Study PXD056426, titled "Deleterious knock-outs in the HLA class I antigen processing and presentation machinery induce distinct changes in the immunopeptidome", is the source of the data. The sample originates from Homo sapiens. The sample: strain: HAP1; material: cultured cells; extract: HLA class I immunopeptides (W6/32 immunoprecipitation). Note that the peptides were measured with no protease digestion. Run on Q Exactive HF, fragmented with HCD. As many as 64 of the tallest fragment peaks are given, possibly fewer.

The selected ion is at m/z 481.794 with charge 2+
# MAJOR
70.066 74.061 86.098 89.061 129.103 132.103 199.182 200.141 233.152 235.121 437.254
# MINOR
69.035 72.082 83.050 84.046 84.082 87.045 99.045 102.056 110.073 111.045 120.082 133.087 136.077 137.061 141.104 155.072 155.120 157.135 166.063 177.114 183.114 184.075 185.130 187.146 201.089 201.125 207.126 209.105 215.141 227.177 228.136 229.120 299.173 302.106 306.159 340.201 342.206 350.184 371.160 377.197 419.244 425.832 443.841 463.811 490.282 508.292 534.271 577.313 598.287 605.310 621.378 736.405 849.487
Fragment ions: 132.10 [y(1) +I], 340.20 [y(3) +HA], 437.25 [y(4) +P], 508.29 [y(5) +A], 621.38 [y(6) +I], 736.41 [y(7) +D], 849.49 [y(8) +L], 227.18 [b(2) +LL], 342.21 [b(3) +D], 185.13 [y(2)-H2O], 419.24 [y(4)-H2O], 199.18 [a(2)], 201.13 [internal LD-CO], 207.13 [internal PH-CO], 209.11 [internal HA], 229.12 [internal LD], 235.12 [internal PH], 306.16 [internal APH], 377.20 [internal APHA], 70.07 [imm P], 86.10 [imm L/I], 110.07 [imm H]
Sequence: LLDIAPHAI
How sure: confident
Competing matches: n/a
Mods: none | Bond coverage: 7 of 8 | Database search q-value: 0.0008 | Protein match: Disks large homolog 5 (DLG5, Q8TDM6) | Species: Homo sapiens | Precursor neutral mass: 961.573 Da | Stretches of unproven order: H7-A8